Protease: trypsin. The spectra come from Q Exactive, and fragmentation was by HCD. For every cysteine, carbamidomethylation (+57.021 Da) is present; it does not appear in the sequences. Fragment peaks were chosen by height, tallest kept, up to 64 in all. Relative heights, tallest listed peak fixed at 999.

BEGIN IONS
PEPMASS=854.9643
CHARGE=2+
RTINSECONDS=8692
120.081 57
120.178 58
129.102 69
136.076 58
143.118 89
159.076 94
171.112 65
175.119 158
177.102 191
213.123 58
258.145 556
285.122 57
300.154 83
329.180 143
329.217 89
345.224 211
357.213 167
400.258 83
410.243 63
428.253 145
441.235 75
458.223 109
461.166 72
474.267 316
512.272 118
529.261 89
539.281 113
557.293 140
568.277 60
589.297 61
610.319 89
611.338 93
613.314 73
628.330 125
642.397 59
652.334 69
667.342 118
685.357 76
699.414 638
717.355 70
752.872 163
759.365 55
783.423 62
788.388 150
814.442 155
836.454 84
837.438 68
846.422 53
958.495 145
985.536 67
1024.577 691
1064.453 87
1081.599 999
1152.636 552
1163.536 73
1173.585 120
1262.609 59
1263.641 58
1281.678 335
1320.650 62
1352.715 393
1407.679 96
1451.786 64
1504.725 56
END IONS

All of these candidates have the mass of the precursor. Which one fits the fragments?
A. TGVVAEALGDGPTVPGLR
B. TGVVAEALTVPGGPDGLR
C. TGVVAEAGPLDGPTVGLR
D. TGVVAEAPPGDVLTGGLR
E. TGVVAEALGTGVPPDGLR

C

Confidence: 99%
Fragment assignments:
* 143.118 = internal-VA-CO
* 159.076 = b2+
* 171.112 = internal-VA
* 175.119 = y1+
* 258.145 = b3+
* 300.154 = internal-VAE
* 329.217 = a4+
* 345.224 = y3+
* 357.213 = b4+
* 400.258 = a5+
* 410.243 = b5-H2O+
* 428.253 = b5+
* 539.281 = b6-H2O+
* 557.293 = b6+
* 610.319 = b7-H2O+
* 628.330 = b7+
* 642.397 = y6+
* 667.342 = b8-H2O+
* 685.357 = b8+
* 699.414 = y7+
* 814.442 = y8+
* 1024.577 = y10+
* 1081.599 = y11+
* 1152.636 = y12+
* 1281.678 = y13+
* 1352.715 = y14+
* 1451.786 = y15+